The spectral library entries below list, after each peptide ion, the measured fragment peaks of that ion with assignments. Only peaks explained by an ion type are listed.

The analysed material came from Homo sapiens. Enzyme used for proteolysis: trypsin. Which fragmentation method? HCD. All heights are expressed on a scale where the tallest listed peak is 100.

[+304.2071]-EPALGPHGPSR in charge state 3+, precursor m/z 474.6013
110.071 27 [H immonium] | 112.087 5 [R-NH3 immonium] | 141.102 8 [int PA-CO] | 155.081 7 [int GP] | 169.097 12 [int PA] | 175.119 16 [y1] | 195.088 5 [int HG] | 207.124 10 [int PH-CO]
235.119 14 [int PH] | 277.146 42 [y5++] | 292.141 9 [int GPH] | 305.215 5 [cleaved tag] | 325.672 16 [y6++] | 354.183 19 [y7++] | 359.204 16 [y3] | 399.198 11 [y4-NH3]
406.263 7 [a1] | 410.725 8 [y8++] | 416.225 80 [y4] | 434.258 100 [b1] | 494.770 17 [y10++] | 531.311 9 [b2] | 536.257 7 [y5-NH3] | 553.283 44 [y5]
574.354 22 [a3] | 602.348 96 [b3] | 650.336 35 [y6] | 687.437 7 [a4] | 690.333 7 [y7-NH3] | 707.357 67 [y7] | 715.432 15 [b4] | 772.453 34 [b5]
820.441 21 [y8] | 891.478 9 [y9] | 988.531 51 [y10]
Estimated confidence: 0.99